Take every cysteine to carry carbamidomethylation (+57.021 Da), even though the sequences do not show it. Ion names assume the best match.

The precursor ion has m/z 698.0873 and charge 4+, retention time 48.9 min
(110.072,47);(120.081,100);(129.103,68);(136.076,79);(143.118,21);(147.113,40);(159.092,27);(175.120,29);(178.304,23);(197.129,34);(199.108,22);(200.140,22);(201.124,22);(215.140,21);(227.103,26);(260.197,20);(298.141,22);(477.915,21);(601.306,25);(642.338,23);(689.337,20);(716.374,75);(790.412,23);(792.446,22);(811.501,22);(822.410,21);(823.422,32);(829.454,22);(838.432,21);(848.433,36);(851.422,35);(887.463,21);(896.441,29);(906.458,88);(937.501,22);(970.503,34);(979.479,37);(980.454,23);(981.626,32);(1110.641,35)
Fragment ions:
175.120 y1
601.306 y6
906.458 y9
716.374 y14^2+
477.915 y14^3+
887.463 y17-18^2+
110.072 immonium H
120.081 immonium F
136.076 immonium Y
Ranked matches:
- YSDN[Deamidated]GSTLSAVNFPEVSLPAHGPNASR via the M+1 peak - uncertain, 50%
- YSDNGSTLSAVN[Deamidated]FPEVSLPAHGPNASR via the M+1 peak - outside chance, 10%

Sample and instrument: Protein digestion was performed with trypsin. Fragmentation: HCD; instrument: Orbitrap Fusion Lumos.